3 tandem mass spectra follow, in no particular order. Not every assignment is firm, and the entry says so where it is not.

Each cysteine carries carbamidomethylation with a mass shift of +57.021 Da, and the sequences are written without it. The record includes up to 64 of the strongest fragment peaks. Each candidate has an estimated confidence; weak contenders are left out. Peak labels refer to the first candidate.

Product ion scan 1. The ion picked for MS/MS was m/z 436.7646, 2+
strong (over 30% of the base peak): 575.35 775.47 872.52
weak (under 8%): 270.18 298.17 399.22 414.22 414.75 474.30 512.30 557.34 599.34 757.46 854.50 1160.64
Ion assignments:
| m/z | ion |
|---|---|
| 474.30 | y4 |
| 575.35 | y5 |
| 775.47 | y6 |
| 298.17 | b2 |
| 399.22 | b3 |
| 512.30 | b4 |
| 599.34 | b5 |
| 557.34 | y5-H2O |
| 757.46 | y6-H2O |
| 270.18 | a2 |
| 872.52 | parent |
Peptide call: PK[Lactyl]TISVR (75%)
Precursor neutral mass: 871.515 Da

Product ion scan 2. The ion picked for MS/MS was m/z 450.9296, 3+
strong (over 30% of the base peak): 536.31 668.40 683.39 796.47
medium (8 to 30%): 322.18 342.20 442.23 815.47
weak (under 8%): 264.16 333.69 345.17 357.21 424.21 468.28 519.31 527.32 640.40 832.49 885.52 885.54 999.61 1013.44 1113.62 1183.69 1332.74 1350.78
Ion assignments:
| m/z | ion |
|---|---|
| 322.18 | y2 |
| 536.31 | y3 |
| 683.39 | y4 |
| 342.20 | y4 2+ |
| 796.47 | y5 |
| 345.17 | b3 |
| 442.23 | b4 |
| 668.40 | b6 |
| 815.47 | b7 |
| 424.21 | b4-H2O |
| 640.40 | a6 |
| 832.49 | PLLFK[hydroxyisobutyryl]F internal |
Peptide call: KESPLLFK[hydroxyisobutyryl]FR (90%)
PTMs: hydroxyisobutyrylation on K8 | Calculated mass: 1349.7707 Da | Bonds covered: 6 of 9 | Precursor neutral mass: 1349.767 Da

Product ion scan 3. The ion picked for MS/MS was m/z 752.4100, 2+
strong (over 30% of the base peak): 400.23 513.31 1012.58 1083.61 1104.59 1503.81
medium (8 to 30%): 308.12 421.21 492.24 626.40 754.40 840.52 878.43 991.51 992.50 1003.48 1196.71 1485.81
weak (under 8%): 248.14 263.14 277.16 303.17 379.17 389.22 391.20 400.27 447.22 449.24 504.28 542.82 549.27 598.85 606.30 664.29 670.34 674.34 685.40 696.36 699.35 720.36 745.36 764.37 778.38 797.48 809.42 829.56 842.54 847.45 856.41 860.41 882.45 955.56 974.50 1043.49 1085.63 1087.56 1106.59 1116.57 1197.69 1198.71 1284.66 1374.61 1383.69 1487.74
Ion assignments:
| m/z | ion |
|---|---|
| 303.17 | y2 |
| 400.23 | y3 |
| 513.31 | y4 |
| 626.40 | y5 |
| 840.52 | y6 |
| 955.56 | y7 |
| 1012.58 | y8 |
| 1083.61 | y9 |
| 1196.71 | y10 |
| 598.85 | y10 2+ |
| 308.12 | b3 |
| 421.21 | b4 |
| 492.24 | b5 |
| 549.27 | b6 |
| 664.29 | b7 |
| 878.43 | b8 |
| 991.51 | b9 |
| 1104.59 | b10 |
| 860.41 | b8-H2O |
| 1087.56 | b10-NH3 |
| 1503.81 | parent |
| 277.16 | YL internal |
Peptide call: SGYLAGDK[hydroxyisobutyryl]LLPQR (90%)
PTMs: hydroxyisobutyrylation on K8 | Calculated mass: 1502.8093 Da | Bonds covered: 9 of 12 | Precursor neutral mass: 1502.805 Da

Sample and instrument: The sample originates from Mus musculus. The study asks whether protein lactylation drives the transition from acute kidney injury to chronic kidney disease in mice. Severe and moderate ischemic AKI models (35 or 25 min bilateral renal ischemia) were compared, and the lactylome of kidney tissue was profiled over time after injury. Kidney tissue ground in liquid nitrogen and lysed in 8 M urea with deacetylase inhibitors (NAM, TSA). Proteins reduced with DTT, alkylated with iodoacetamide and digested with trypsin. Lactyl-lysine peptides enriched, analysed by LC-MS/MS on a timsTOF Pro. The proteins underwent trypsin digestion. MS used: timsTOF Pro. Fragments with a clear isotope pattern were recalculated as singly charged ions.